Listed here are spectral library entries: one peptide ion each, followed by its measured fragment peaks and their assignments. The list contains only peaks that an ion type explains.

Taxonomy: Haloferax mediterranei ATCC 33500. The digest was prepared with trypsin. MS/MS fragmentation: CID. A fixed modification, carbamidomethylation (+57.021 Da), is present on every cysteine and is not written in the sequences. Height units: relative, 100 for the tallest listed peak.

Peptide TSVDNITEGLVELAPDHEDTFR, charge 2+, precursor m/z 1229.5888
72.080(41%) <Imm-V>
270.178(23%) <internal GLV>
401.198(21%) <internal ITEG>
423.228(14%) <y(3)>
538.259(13%) <y(4)>
613.276(15%) <b(6)-NH3>
842.393(28%) <b(8)-H2O>
919.392(12%) <y(7)>
971.480(25%) <y(17)^2+>
1016.437(100%) <y(8)>
1030.493(40%) <b(10)>
1087.473(48%) <y(9)>
1179.057(47%) <y(21)^2+>
1183.539(12%) <y(10)-NH3>
1220.579(20%) <precursor-H2O^2+>
1329.601(17%) <y(11)>
1598.773(18%) <y(14)>
Confidence: 99%

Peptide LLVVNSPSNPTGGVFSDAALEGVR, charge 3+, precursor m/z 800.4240
70.064(38%) <Imm-P>
72.080(100%) <Imm-V>
87.055(12%) <Imm-N>
120.080(39%) <Imm-F>
199.182(33%) <a(2)>
227.175(63%) <b(2)>
235.108(24%) <internal FS>
312.226(17%) <internal LVV>
326.241(19%) <b(3)>
331.204(19%) <y(3)>
350.131(11%) <internal FSD>
371.190(12%) <internal DAAL>
460.249(20%) <y(4)>
573.335(24%) <y(5)>
626.389(17%) <b(6)>
644.373(11%) <y(6)>
715.407(9%) <y(7)>
738.375(23%) <y(15)^2+>
830.430(36%) <y(8)>
878.432(14%) <y(18)-H2O^2+>
887.446(25%) <y(18)^2+>
917.464(31%) <y(9)>
924.508(26%) <b(9)>
979.447(14%) <y(20)-NH3^2+>
1064.531(24%) <y(10)>
1203.600(9%) <y(12)-NH3>
1236.656(17%) <b(13)>
1277.649(26%) <y(13)>
1335.703(17%) <b(14)>
Confidence: 99%

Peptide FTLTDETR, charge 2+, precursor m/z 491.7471
74.060(20%) <Imm-T>
86.096(27%) <Imm-L/I>
221.128(100%) <a(2)>
231.112(26%) <b(2)-H2O>
249.119(46%) <b(2)>
359.176(17%) <y(6)-NH3^2+>
387.200(46%) <y(3)-H2O>
405.209(36%) <y(3)>
409.201(12%) <y(7)-H2O^2+>
482.727(40%) <precursor-H2O^2+>
520.228(26%) <y(4)>
621.279(49%) <y(5)>
734.367(46%) <y(6)>
835.397(33%) <y(7)>
Confidence: 99%

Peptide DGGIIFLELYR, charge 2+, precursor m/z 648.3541
86.096(50%) <Imm-L/I>
175.120(8%) <y(1)>
230.076(75%) <b(3)>
338.182(13%) <y(2)>
343.159(100%) <b(4)>
428.247(17%) <a(5)>
451.267(23%) <y(3)>
456.241(17%) <b(5)>
580.306(20%) <y(4)>
585.291(5%) <b(6)-H2O>
603.306(6%) <b(6)>
639.831(8%) <precursor-NH3^2+>
693.389(29%) <y(5)>
716.389(10%) <b(7)>
840.461(47%) <y(6)>
953.542(90%) <y(7)>
Confidence: 99%